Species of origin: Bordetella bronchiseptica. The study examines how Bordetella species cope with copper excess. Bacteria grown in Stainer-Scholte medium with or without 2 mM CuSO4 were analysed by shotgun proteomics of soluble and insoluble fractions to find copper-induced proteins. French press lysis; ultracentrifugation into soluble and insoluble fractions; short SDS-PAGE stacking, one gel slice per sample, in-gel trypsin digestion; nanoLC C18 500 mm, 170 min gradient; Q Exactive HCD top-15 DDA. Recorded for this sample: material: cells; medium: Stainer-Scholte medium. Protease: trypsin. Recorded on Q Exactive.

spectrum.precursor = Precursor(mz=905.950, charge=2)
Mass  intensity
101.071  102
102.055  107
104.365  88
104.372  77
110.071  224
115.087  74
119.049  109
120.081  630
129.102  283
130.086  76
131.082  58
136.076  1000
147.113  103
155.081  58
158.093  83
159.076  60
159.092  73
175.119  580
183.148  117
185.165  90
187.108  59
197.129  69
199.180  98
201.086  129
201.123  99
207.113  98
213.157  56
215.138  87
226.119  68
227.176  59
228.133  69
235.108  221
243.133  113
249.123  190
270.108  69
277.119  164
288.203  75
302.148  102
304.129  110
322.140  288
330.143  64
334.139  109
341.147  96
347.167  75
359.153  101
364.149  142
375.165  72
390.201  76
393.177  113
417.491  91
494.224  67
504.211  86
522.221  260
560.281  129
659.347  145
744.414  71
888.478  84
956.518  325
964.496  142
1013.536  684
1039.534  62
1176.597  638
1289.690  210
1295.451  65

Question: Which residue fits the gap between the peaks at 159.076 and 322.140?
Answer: It works out to 163.064, which fits tyrosine (Y) (residue mass 163.063).

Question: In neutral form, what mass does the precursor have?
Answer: Mass (neutral) 1809.885 Da, computed as (m/z − 1.00728) × 2.

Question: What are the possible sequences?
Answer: SAYAEIYGPTVVGGVGDR - firm, 99%

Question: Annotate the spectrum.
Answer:
175.119: y1
347.167: y3
560.281: y6
659.347: y7
956.518: y10
1013.536: y11
1176.597: y12
1289.690: y13
159.076: b2
322.140: b3
393.177: b4
522.221: b5
158.093: y1-NH3
330.143: y3-NH3
304.129: b3-H2O
375.165: b4-H2O
504.211: b5-H2O
131.082: a2
494.224: a5
155.081: internal-GP
201.086: internal-AE
201.123: internal-TV
207.113: internal-AY-CO
215.138: internal-EI-CO
235.108: internal-AY
243.133: internal-EI
364.149: internal-YAE
102.055: E immonium
136.076: Y immonium

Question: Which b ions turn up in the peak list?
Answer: b2, b3, b4 and b5.